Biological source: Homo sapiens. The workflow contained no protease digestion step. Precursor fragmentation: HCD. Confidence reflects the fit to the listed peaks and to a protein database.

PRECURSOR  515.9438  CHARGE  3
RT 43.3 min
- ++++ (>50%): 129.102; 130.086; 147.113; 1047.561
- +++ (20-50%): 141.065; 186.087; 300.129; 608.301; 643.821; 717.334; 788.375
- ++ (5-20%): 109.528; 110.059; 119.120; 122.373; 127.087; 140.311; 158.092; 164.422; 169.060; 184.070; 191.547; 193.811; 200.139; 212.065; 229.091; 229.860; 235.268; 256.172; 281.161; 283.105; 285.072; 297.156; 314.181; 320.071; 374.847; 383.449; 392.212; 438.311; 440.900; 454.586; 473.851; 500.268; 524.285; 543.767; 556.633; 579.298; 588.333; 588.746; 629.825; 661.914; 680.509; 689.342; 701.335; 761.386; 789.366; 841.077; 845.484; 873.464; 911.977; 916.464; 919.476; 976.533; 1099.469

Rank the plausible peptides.
* ANNAKAMSARAEAIK - very high, 99%

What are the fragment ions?
147.113 y1 +K
845.484 y8
976.533 y9 +M
1047.561 y10 +A
524.285 y10++
588.333 y11++ +K
186.087 b2 +AN
300.129 b3 +N
701.335 b7
788.375 b8 +S
543.767 b11++ +ARA
608.301 b12++ +E
643.821 b13++ +A
129.102 y1-H2O
130.086 y1-NH3
169.060 b2-NH3
283.105 b3-NH3
158.092 a2
200.139 internal AK
229.091 internal NN
314.181 internal NAK

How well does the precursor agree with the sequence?
The m/z calculates to 515.9437, so the error is +0.2 ppm.

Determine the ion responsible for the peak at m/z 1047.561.
Ion: y10. m/z: 1047.561. Corresponds to the last 10 residues (AMSARAEAIK), charge 1+.